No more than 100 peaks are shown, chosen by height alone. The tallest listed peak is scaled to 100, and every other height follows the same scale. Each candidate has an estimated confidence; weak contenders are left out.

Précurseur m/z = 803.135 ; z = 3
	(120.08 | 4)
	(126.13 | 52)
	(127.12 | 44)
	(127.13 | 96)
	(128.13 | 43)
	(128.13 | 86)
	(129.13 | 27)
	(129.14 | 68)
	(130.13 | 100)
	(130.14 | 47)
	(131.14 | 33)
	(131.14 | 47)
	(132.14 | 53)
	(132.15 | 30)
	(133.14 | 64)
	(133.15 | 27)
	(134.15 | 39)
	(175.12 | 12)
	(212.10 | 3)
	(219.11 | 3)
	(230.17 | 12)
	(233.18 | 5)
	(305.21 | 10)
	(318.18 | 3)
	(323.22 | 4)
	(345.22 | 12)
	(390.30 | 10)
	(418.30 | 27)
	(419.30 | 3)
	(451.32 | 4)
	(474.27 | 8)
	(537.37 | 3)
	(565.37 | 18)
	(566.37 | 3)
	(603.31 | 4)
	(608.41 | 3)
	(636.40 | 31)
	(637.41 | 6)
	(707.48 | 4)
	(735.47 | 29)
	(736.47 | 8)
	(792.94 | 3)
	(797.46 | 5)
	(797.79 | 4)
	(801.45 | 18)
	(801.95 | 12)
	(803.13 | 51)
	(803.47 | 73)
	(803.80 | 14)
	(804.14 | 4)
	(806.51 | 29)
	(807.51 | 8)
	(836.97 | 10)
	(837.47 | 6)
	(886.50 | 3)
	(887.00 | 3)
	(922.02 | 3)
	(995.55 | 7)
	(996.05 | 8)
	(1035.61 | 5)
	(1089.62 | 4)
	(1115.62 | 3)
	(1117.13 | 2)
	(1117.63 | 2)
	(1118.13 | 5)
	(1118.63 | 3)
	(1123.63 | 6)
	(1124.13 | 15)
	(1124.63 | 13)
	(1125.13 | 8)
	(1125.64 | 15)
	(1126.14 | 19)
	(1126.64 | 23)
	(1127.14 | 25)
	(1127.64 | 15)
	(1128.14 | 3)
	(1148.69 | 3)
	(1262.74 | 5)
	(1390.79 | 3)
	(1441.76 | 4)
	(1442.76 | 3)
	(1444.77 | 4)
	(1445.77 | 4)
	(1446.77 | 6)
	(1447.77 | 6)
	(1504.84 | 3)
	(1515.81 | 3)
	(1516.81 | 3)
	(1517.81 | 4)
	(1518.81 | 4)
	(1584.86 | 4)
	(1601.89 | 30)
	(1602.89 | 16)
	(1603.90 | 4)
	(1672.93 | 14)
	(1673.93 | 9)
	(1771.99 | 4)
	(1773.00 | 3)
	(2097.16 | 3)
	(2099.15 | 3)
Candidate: (+304.21)-LFAVAPNQNLK(+304.21)EQ(+0.98)GLR, 99%
Molecular formula: C96[13C]14H181N25[15N]4O30 | Theoretical neutral mass: 2406.3880 Da | Stretches of unproven order: G14-L15
Assignments: 175.12 y1+, 345.22 y3+, 474.27 y4+, 603.31 y5+, 1035.61 y6+, 1148.69 y7+, 1262.74 y8+, 1390.79 y9+, 1504.84 y10+, 1601.89 y11+, 801.45 y11++, 1672.93 y12+, 836.97 y12++, 1771.99 y13+, 886.50 y13++, 922.02 y14++, 995.55 y15++, 418.30 b1+, 565.37 b2+, 636.40 b3+, 735.47 b4+, 806.51 b5+, 1584.86 y11-NH3+, 792.94 y11-NH3++, 390.30 a1+, 537.37 a2+, 608.41 a3+, 707.48 a4+, 797.46 parent-NH3+++, 803.13 parent+++, 212.10 int. PN, 219.11 int. FA, 318.18 int. FAV, 120.08 imm(F), 305.21 tag ion, 126.13 tag reporter, 127.12 tag reporter, 127.13 tag reporter, 128.13 tag reporter, 128.13 tag reporter, 129.13 tag reporter, 129.14 tag reporter, 130.13 tag reporter, 130.14 tag reporter, 131.14 tag reporter, 131.14 tag reporter, 132.14 tag reporter, 132.15 tag reporter, 133.14 tag reporter, 133.15 tag reporter, 134.15 tag reporter, 419.30 b1+ 13C, 566.37 b2+ 13C, 637.41 b3+ 13C, 736.47 b4+ 13C, 797.79 parent-NH3+++ 13C, 801.95 y11++ 13C, 803.47 parent+++ 13C, 803.80 parent+++ 13C2, 804.14 parent+++ 13C3, 807.51 b5+ 13C, 837.47 y12++ 13C, 887.00 y13++ 13C, 996.05 y15++ 13C, 1602.89 y11+ 13C, 1603.90 y11+ 13C2, 1673.93 y12+ 13C, 1773.00 y13+ 13C

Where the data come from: The sample under study is from Homo sapiens. Protease used: trypsin. MS/MS on Orbitrap Exploris 480, fragmentation by HCD.